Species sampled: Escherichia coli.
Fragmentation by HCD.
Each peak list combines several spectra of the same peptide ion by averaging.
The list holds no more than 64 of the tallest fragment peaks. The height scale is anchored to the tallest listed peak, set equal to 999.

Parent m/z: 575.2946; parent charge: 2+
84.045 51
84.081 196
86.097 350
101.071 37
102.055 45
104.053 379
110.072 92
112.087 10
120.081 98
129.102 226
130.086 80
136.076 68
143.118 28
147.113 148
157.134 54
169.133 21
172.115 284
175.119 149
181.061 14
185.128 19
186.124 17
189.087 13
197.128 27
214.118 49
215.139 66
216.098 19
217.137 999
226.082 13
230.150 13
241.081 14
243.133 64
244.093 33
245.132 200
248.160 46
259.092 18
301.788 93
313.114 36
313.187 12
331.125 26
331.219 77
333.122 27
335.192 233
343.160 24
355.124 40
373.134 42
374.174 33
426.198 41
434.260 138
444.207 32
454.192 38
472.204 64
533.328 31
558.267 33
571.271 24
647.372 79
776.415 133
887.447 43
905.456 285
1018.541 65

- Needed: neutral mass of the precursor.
  With 1.00728 as the proton mass, (m/z − 1.00728) × 2 = 1148.575 Da.

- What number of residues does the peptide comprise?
  Number of residues: 10.

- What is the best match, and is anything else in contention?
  {"MLEENVVSTK": "very strong, 99%"}

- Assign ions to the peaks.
  y1 147.113
y2 248.160
y3 335.192
y4 434.260
y5 533.328
y6 647.372
y7 776.415
y8 905.456
y9 1018.541
b2 245.132
b3 374.174
y1-H2O 129.102
y1-NH3 130.086
y2-H2O 230.150
y8-H2O 887.447
a2 217.137
internal-NV-CO 186.124
internal-ST 189.087
internal-NV 214.118
internal-LE-CO 215.139
internal-EN-CO 216.098
internal-EN-H2O 226.082
internal-EE-H2O 241.081
internal-LE 243.133
internal-EN 244.093
internal-EE 259.092
internal-NVV 313.187
internal-ENV 343.160
internal-EEN-H2O 355.124
internal-EEN 373.134
internal-EENV 472.204
imm. E-H2O 84.045
imm. K-NH3 84.081
imm. L/I 86.097
imm. E 102.055
imm. M 104.053

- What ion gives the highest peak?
  mz=217.137; ion=a2; description=the first 2 residues (ML), charge 1+, minus CO

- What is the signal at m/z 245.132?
  m/z 245.132 is identified as b2, representing the first 2 residues (ML), charge 1+.

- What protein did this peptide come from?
  Zinc chaperone YjiA (yjiA, P24203), residues 202 to 211.

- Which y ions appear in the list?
  y1, y2, y3, y4, y5, y6, y7, y8 and y9.